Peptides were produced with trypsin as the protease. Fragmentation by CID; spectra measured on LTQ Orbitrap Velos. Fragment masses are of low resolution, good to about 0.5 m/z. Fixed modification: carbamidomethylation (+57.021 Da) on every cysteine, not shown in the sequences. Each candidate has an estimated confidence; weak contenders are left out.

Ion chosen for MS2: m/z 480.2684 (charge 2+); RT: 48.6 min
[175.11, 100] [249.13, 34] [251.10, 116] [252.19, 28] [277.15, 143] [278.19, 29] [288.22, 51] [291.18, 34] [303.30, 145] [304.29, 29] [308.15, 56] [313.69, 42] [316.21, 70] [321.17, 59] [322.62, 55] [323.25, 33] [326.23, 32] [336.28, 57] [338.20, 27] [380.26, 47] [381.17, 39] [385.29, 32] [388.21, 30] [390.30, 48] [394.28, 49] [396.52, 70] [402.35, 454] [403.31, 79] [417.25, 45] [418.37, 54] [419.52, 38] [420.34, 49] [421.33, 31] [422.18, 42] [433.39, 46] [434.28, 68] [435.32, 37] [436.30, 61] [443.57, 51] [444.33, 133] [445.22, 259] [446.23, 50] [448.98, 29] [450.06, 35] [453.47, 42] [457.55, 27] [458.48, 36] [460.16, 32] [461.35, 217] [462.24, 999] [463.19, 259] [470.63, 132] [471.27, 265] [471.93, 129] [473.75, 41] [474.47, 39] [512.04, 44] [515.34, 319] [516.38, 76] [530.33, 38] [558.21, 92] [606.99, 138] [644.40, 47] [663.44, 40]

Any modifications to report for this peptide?
Yes, namely cyclisation to pyroglutamate on the N-terminus.

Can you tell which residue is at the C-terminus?
R, arginine.

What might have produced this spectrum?
[Gln->pyro-Glu]-QGFEIVKR
Reliability: 99%

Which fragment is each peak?
175.11: y_1; 288.22: a_3; 303.30: y_2; 316.21: b_3; 385.29: y_3-NH3; 402.35: y_3; 403.31: y_3 13C; 445.22: b_4; 446.23: b_4 13C; 471.27: precursor-H2O 2+; 515.34: y_4; 516.38: y_4 13C; 558.21: b_5; 644.40: y_5

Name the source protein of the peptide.
Chaperonin GroEL (groEL, P0C923), residues 438 to 445.